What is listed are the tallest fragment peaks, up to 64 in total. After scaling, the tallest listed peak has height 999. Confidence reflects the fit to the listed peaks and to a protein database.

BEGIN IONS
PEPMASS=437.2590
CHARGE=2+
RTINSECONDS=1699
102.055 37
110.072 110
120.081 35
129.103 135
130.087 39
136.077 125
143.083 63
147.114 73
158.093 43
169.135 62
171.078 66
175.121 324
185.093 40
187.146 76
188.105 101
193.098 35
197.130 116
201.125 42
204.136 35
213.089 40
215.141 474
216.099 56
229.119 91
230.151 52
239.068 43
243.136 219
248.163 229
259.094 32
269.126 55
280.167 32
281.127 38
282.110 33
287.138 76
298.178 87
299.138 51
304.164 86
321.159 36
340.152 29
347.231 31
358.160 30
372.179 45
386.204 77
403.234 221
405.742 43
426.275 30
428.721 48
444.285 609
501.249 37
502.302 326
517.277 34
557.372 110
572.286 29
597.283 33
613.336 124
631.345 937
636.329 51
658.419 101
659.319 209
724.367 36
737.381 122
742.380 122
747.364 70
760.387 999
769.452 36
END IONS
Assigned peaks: y1 +K 147.114, y2 +T 248.163, y3 +V 347.231, y4 +P 444.285, y5 +I 557.372, y6 +T 658.419, b2 +NT 216.099, y1-H2O 129.103, y1-NH3 130.087, y2-H2O 230.151, y4-H2O 426.275, b3-H2O 299.138, a2 188.105
Peptide call: NTTIPVTK (0.99)
Molecular formula: C38H68N10O13 | Theoretical neutral mass: 872.4967 Da | Precursor mass error: +7.7 ppm | Cleavages seen: 6 of 7 | Observed mass: 872.503 Da | Stretches of unproven order: N1-T2

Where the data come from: The protease here was trypsin. For these measurements the instrument was Orbitrap Fusion Lumos and fragmentation was done by HCD.